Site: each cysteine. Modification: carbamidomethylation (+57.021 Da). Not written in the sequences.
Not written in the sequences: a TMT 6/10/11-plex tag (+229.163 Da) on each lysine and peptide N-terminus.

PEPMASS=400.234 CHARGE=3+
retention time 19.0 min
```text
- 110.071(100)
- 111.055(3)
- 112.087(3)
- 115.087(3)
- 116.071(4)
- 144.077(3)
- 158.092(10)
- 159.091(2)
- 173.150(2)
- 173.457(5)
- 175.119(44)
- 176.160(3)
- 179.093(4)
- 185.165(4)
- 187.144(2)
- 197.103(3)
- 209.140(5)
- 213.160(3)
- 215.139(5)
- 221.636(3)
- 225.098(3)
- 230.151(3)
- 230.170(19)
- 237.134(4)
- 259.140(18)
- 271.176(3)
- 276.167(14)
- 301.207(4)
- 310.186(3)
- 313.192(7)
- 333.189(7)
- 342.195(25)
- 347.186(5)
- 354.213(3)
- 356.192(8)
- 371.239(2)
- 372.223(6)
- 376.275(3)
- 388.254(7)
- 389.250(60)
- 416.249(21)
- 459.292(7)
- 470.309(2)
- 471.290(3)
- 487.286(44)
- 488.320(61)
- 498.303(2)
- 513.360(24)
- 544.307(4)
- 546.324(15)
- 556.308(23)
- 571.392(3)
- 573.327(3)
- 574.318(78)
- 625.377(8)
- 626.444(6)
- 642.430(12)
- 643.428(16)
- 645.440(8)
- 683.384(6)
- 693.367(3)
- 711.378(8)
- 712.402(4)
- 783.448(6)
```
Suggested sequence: WASHVLTR (confidence 99%)
Mods: only the fixed ones; Calculated monoisotopic mass: 1197.6821 Da; Share of listed intensity explained: 79%; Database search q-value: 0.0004; Organism: Homo sapiens; Neutral mass: 1197.680 Da; Residues the ladder does not order: none
Marked peaks: y1 at 175.119, y2 at 276.167, y3 at 389.250, y4 at 488.320, y5 at 625.377, y5(2+) at 313.192, y7 at 783.448, b1 at 416.249, b2 at 487.286, b3 at 574.318, b4 at 711.378, b4(2+) at 356.192, y1-17 at 158.092, y2-17 at 259.140, y3-18 at 371.239, y3-17 at 372.223, y4-18 at 470.309, y4-17 at 471.290, b3-18 at 556.308, b4-18 at 693.367, b4-18(2+) at 347.186, a1 at 388.254, a2 at 459.292, a3 at 546.324, a4 at 683.384, VL-28 internal at 185.165, LT-28 internal at 187.144, SH-28 internal at 197.103, HV-28 internal at 209.140, VL internal at 213.160, LT internal at 215.139, SH internal at 225.098, HV internal at 237.134, immonium H at 110.071, immonium R-17 at 112.087, immonium W at 159.091, tag ion at 230.170

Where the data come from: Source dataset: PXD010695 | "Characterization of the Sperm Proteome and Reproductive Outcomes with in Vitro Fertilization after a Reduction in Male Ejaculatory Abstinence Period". The biological source of the sample is Homo sapiens. Recorded for this sample: material: sperm from semen; clinical group: normal. Proteins were digested with trypsin. The mass spectrometer used was Orbitrap Fusion, with HCD as the fragmentation method.